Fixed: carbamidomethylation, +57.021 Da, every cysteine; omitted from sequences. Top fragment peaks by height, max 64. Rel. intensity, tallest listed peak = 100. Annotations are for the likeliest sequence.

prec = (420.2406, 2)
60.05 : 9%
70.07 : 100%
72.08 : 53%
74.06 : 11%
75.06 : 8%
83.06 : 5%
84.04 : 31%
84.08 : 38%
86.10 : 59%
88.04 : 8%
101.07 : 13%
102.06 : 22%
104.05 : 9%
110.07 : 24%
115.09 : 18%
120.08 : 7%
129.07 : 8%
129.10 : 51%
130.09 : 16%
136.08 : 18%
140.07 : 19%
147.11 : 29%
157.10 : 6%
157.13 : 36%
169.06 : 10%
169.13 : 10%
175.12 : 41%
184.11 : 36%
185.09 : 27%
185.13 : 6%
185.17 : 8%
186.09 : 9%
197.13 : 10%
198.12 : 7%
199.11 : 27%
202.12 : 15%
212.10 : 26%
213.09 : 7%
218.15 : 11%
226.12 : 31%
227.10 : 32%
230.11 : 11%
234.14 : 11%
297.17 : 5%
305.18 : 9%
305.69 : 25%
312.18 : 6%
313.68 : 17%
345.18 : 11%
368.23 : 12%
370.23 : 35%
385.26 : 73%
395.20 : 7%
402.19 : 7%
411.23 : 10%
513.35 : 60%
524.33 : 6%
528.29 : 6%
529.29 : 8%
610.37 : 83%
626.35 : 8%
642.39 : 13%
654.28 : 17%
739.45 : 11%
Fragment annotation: 175.12 [y1], 385.26 [y3], 610.37 [y5], 305.69 [y5++], 230.11 [b2], 368.23 [y3-NH3], 297.17 [y5-NH3++], 212.10 [b2-H2O], 213.09 [b2-NH3], 101.07 [a1], 202.12 [a2], 411.23 [p-H2O++], 70.07 [immonium P], 74.06 [immonium T], 84.04 [immonium Q-NH3], 86.10 [immonium L/I]
Peptide: QTPQPLR
How sure: 0.60

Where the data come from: The sample analysed here came from Mus musculus. Sample details: material: whole brain lysate immunoprecipitate; treatment: anti-Gαo IP, GDP; dose: 100 µM nucleotide; extract: gel plug in-gel tryptic digest. Protease: trypsin. The instrument was Q Exactive Plus, and the fragmentation method was HCD.